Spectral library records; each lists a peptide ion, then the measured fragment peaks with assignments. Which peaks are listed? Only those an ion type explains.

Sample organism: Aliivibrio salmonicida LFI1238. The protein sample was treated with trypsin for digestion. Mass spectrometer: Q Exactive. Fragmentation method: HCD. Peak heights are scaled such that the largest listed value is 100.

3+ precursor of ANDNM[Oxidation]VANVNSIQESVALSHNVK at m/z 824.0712
186.087	52	b2
186.124	19	NV-CO internal
202.082	17	NS internal
214.118	26	NV internal
225.098	14	SH internal
230.077	20	ND internal
252.109	14	HN internal
258.108	27	QE internal
262.085	20	NM[Oxidation] internal
285.155	22	VAN internal
301.114	21	b3
360.224	35	y3
377.112	31	DNM[Oxidation] internal
398.130	22	b4-NH3
415.157	14	b4
438.209	15	SHNV internal
497.283	46	y4
545.165	30	b5-NH3
562.191	30	b5
584.315	87	y5
597.813	15	y11-NH3 2+
644.234	22	b6-NH3
697.399	50	y6
763.401	16	y14 2+
768.435	100	y7
867.504	30	y8
905.476	27	y17 2+
954.536	73	y9
955.010	13	y18 2+
1083.579	63	y10
1193.626	14	y11-H2O
1194.613	53	y11-NH3
1211.637	67	y11
1324.721	16	y12
1411.756	19	y13
1525.797	25	y14
Match probability: 99%